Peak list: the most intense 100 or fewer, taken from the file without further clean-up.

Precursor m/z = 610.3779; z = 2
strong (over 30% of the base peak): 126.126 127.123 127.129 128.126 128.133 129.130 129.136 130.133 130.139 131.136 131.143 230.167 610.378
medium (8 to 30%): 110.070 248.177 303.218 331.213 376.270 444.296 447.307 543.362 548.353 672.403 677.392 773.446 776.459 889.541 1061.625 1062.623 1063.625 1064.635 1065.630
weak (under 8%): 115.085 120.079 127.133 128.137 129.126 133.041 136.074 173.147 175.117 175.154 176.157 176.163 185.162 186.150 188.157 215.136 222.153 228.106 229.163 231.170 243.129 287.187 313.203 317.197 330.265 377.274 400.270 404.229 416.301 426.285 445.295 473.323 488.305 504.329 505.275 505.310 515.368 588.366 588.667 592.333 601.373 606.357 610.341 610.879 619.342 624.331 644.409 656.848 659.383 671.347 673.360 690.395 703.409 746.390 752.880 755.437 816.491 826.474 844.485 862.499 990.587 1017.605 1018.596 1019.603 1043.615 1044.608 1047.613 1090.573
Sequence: (+229.16)-TLVETAK(+229.16)
Match confidence: confident
PTMs: a TMT 6/10/11-plex tag on the N-terminus and a TMT 6/10/11-plex tag on K7
Molecular formula: C49[13C]8H100N10[15N]2O16
Monoisotopic mass: 1218.7589 Da
Share of listed intensity explained: 80%
Bond coverage: 6 of 6
Source protein: PRELI domain-containing protein 1, mitochondrial (Prelid1, Q8R107)
Protein positions: 177-183
Precursor neutral mass: 1218.741 Da
Order taken from the database: none
Fragment annotation:
126.13 → tag reporter
127.12 → tag reporter
127.13 → tag reporter
127.13 → tag reporter
128.13 → tag reporter
128.13 → tag reporter
128.14 → tag reporter
129.13 → tag reporter
129.13 → tag reporter
129.14 → tag reporter
130.13 → tag reporter
130.14 → tag reporter
131.14 → tag reporter
131.14 → tag reporter
230.17 → tag ion
231.17 → tag ion M+1
303.22 → a1
331.21 → b1
376.27 → y1
377.27 → y1 M+1
416.30 → a2
426.29 → b2-H2O
444.30 → b2
445.30 → b2 M+1
447.31 → y2
515.37 → a3
543.36 → b3
548.35 → y3
601.37 → parent-H2O^2
610.38 → parent^2
610.88 → parent^2 M+1
644.41 → a4
659.38 → y4-H2O
672.40 → b4
677.39 → y4
755.44 → b5-H2O
773.45 → b5
776.46 → y5
816.49 → a6
826.47 → b6-H2O
844.49 → b6
889.54 → y6

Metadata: The specimen is from Mus musculus. Sample details: run type: fraction series; material: striatum; mixed conditions: vehicle + L-dopa and sitagliptin + L-dopa; fraction: fraction 01. Proteins were proteolysed with trypsin. Instrument: Orbitrap Exploris 240 (fragmentation by HCD).